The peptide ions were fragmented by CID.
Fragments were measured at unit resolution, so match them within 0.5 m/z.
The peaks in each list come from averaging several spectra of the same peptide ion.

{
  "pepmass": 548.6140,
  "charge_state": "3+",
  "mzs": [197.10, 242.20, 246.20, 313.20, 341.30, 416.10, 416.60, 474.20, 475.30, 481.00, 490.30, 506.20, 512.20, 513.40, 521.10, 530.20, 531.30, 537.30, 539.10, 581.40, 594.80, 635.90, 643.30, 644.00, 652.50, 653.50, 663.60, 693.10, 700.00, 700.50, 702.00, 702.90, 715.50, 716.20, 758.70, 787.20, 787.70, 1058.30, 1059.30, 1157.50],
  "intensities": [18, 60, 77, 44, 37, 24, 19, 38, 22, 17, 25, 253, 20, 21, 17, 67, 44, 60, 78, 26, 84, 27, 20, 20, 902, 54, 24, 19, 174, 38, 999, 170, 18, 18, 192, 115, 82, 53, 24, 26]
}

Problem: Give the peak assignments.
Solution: 246.20 (y2), 581.40 (y5), 537.30 (y9++), 594.80 (y10++), 652.50 (y11++), 702.00 (y12++), 758.70 (y13++), 787.20 (y14++), 242.20 (b3), 341.30 (b4), 700.00 (b13++), 313.20 (a4), 506.20 (y13+++ or y4-H2O)

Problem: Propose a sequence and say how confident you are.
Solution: AGLVDDLEHLGYDVK (almost certain)